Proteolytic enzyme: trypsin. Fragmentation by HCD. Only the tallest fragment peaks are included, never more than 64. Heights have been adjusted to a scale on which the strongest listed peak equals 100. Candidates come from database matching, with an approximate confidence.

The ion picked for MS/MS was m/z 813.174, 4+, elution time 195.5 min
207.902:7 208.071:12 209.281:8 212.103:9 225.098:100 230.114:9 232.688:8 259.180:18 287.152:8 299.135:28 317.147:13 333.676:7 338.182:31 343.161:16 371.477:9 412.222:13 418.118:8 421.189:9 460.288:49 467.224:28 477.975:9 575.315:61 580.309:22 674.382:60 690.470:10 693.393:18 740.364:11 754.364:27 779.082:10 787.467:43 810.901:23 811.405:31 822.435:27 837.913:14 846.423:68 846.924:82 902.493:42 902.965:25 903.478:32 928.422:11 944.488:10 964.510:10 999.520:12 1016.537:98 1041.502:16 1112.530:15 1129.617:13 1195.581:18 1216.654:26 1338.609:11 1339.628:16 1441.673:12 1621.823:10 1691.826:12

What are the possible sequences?
SHIELLEAAYNHELAITQSINDLVDTALR
Confidence in the match: secure, 99%
Next best: none found

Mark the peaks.
y4 = 460.288, y5 +D = 575.315, y6 +V = 674.382, y7 +L = 787.467, y8 +D = 902.493, y9 +N = 1016.537, y10 +I = 1129.617, y11 +S = 1216.654, b2 +SH = 225.098, b3 +I = 338.182, b4 +E = 467.224, b5 +L = 580.309, b6 +L = 693.393, b7 +E = 822.435, b9 +AA = 964.510, b13++ = 754.364, b14++ +L = 810.901, b15 +A = 1691.826, b15++ = 846.423, b16++ +I = 902.965, b15-NH3++ = 837.913, b17-H2O++ = 944.488, internal TQ-H2O = 212.103, internal TQ = 230.114, internal TQS-H2O = 299.135, internal TQS = 317.147, internal IND = 343.161, b14++ isotope = 811.405, b15++ isotope = 846.924

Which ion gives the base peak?
What appears at m/z 225.098 is b2, namely the first 2 residues (SH), charge 1+.

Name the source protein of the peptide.
Ferritin (ftn, Q8KBP5), residues 82 to 110.

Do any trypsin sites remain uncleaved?
Zero missed sites.

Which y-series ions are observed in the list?
y4, y5, y6, y7, y8, y9, y10 and y11.